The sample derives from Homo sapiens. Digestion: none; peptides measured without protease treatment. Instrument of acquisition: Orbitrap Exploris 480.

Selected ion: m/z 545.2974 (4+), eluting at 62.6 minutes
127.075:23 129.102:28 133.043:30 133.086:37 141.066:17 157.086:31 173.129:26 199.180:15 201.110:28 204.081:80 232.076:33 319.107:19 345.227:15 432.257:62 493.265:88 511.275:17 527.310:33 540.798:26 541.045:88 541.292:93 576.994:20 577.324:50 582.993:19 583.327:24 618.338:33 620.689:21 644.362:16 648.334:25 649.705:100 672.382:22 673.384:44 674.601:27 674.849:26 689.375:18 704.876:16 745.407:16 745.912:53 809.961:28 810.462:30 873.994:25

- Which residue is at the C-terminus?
  Arginine [R].

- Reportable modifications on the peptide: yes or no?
  Yes, it bears carbamidomethylation on C1.

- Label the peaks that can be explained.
  345.227 (y3 +VAR), 432.257 (y4 +S), 618.338 (y5 +W), 689.375 (y6 +A), 672.382 (y12^2+), 745.912 (y13^2+ +F), 809.961 (y14^2+ +K), 873.994 (y15^2+ +Q), 582.993 (y15^3+), 620.689 (y16^3+ +I), 649.705 (y17^3+ +S), 673.384 (y18^3+ +A), 232.076 (b2 +C[Carbamidomethyl]A), 319.107 (b3 +S), 745.407 (b13^2+), 133.043 (a1), 204.081 (a2), 540.798 (prec-H2O^4+), 541.045 (prec-NH3^4+), 541.292 (prec-NH3^4+ isotope), 583.327 (y15^3+ isotope), 810.462 (y14^2+ isotope)

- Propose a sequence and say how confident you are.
  C[Carbamidomethyl]ASIQKFGERALKAWSVAR
Certainty: secure